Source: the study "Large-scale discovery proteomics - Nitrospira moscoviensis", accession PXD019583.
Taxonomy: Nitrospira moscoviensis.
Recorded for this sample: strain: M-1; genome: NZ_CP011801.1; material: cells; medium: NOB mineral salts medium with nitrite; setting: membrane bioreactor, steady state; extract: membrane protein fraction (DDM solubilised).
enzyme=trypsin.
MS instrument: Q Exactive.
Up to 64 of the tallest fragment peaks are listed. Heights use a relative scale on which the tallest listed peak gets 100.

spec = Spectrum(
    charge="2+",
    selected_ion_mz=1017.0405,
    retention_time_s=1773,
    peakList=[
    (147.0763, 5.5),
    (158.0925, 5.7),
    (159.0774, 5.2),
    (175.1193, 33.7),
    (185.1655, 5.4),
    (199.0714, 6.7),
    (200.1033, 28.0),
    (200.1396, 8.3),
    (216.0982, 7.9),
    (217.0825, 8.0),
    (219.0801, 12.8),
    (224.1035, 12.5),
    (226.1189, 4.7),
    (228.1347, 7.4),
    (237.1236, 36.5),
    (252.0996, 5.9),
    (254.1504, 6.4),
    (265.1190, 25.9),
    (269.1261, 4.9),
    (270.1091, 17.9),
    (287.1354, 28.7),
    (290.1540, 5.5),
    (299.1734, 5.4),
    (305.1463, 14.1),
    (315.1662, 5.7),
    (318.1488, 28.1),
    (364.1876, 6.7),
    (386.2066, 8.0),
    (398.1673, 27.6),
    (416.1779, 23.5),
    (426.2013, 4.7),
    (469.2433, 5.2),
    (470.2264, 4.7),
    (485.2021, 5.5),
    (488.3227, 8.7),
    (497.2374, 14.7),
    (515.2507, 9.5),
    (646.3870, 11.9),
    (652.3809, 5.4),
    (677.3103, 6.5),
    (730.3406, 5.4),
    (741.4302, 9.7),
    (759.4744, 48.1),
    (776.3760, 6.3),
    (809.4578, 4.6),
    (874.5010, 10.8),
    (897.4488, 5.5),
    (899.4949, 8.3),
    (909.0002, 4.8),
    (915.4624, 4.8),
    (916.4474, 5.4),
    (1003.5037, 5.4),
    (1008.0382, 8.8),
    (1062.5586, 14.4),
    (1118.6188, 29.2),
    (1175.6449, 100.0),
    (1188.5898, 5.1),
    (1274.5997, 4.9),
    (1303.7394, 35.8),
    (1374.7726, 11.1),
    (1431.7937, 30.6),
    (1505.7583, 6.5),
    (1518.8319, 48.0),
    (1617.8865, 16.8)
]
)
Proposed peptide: ESAQVSGAKGPFDLSASLLR
Match confidence: 99%
Modifications: none
Molecular formula: C88H145N25O30
Error: +3.7 ppm
Matched intensity: 72%
Backbone bonds with an ion: 13 of 19
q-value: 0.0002
Species: Nitrospira moscoviensis
Fragment annotation: 1175.6449 [y11] | 759.4744 [y7] | 1518.8319 [y15] | 1303.7394 [y12] | 175.1193 [y1] | 1431.7937 [y14] | 1118.6188 [y10] | 287.1354 [int(SAQ)] | 200.1033 [int(AQ)] | 398.1673 [b4-H2O] | 416.1779 [b4] | 270.1091 [b3-H2O] | 1617.8865 [y16] | 497.2374 [b5-H2O] | 646.3870 [y6] | 1374.7726 [y13] | 874.5010 [y8] | 515.2507 [b5] | 1008.0382 [p-H2O^2+] | 488.3227 [y4] | 200.1396 [int(AK)] | 217.0825 [b2] | 386.2066 [int(SAQV)] | 216.0982 [int(SGA)] | 228.1347 [int(QV)] | 199.0714 [b2-H2O] | 158.0925 [y1-NH3] | 315.1662 [int(QVS)] | 897.4488 [b10-H2O] | 652.3809 [y12^2+] | 730.3406 [b8] | 299.1734 [int(AQV)] | 159.0774 [int(SA)] | 269.1261 [int(SAQ-H2O)] | 1274.5997 [b13] | 915.4624 [b10] | 909.0002 [y18^2+] | 809.4578 [y16^2+]